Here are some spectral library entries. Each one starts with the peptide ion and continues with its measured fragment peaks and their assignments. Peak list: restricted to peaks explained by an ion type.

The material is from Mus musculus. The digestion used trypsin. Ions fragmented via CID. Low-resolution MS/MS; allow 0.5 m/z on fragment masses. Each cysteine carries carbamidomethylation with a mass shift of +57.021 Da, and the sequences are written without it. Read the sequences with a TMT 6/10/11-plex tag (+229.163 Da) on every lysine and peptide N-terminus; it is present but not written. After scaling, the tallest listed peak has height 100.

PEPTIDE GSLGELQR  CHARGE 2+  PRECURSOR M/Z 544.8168
673.15 | 100 <b5>
535.86 | 65 <precursor-18^2+>
416.14 | 61 <y3>
914.18 | 39 <b7>
786.29 | 36 <b6>
487.19 | 16 <b3>
175.07 | 14 <y1>
674.18 | 11 <b5 iso1>
374.10 | 8 <b2>
715.20 | 6 <y6>
915.18 | 5 <b7 iso1>
459.20 | 5 <a3>
417.31 | 3 <y3 iso1>
Reliability: 0.99

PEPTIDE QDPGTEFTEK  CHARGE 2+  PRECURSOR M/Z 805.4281
473.25 | 100 <b2>
474.23 | 37 <b2 iso1>
1137.44 | 32 <y8>
753.33 | 15 <y4>
376.33 | 9 <y1>
1235.47 | 8 <y9-17>
754.40 | 6 <y4 iso1>
330.31 | 4 <a1>
728.18 | 4 <b5>
857.23 | 3 <b6>
606.22 | 3 <y3>
505.33 | 3 <y2>
1236.36 | 2 <y9-17 iso1>
Reliability: 0.99